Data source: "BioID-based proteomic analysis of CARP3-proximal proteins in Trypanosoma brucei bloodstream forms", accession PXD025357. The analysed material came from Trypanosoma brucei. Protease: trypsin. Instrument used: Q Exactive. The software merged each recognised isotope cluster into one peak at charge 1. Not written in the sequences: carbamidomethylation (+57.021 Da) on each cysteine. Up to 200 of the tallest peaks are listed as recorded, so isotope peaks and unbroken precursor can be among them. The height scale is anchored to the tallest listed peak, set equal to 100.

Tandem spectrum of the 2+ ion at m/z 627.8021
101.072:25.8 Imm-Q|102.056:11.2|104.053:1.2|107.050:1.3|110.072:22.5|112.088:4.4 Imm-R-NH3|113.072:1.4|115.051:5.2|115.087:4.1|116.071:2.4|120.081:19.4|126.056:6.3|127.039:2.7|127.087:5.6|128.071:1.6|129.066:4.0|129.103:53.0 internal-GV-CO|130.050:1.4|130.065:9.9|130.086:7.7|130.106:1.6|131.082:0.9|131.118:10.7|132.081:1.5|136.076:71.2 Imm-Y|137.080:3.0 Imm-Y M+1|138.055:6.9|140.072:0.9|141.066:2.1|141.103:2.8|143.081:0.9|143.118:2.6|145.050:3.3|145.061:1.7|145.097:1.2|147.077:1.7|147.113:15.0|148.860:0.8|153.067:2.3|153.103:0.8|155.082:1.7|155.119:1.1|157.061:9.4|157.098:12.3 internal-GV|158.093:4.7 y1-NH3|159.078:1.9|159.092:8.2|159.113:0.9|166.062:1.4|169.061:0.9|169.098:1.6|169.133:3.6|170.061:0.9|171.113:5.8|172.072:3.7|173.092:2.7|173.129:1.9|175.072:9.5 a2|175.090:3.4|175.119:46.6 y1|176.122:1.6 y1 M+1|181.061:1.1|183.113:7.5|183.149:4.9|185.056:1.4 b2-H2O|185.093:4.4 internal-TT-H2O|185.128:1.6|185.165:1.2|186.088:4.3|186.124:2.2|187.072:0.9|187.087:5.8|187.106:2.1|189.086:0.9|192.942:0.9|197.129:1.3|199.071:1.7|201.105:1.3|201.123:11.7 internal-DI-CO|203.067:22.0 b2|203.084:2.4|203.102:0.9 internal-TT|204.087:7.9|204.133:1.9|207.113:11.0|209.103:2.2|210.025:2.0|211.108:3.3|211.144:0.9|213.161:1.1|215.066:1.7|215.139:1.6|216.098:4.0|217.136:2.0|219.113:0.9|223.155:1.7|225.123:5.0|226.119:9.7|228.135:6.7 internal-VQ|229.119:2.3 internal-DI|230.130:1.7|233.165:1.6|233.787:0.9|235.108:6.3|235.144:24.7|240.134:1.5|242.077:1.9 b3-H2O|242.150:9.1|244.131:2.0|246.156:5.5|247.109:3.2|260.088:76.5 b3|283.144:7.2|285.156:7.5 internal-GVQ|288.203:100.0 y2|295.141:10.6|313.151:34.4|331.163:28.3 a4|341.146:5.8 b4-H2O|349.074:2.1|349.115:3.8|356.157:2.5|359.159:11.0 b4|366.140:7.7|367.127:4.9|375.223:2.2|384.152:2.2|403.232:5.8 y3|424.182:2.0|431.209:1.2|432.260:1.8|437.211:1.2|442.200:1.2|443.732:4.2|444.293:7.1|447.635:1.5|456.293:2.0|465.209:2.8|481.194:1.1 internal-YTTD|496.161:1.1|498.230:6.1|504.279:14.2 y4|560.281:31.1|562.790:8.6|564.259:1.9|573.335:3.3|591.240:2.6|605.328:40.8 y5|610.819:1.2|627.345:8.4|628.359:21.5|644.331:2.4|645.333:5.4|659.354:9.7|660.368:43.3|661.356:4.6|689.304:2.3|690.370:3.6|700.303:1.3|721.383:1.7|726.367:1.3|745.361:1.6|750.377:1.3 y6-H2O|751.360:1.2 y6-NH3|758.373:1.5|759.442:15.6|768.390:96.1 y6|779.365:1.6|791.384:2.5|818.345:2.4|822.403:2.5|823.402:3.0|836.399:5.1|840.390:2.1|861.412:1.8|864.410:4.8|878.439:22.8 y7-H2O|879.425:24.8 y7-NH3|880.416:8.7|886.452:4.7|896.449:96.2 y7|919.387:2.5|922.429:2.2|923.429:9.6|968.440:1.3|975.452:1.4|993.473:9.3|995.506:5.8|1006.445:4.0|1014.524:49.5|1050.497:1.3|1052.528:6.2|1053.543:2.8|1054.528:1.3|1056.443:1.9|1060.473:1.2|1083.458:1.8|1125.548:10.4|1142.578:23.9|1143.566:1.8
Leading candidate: SDGVQYTTDIR (near certain)
Elemental formula: C52H83N15O21 | Theoretical neutral mass: 1253.5888 Da | Explained intensity: 50% | Bond coverage: 9 of 10 | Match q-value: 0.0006 | Precursor neutral mass: 1253.590 Da | Order not fixed by the main ion series: S1-D2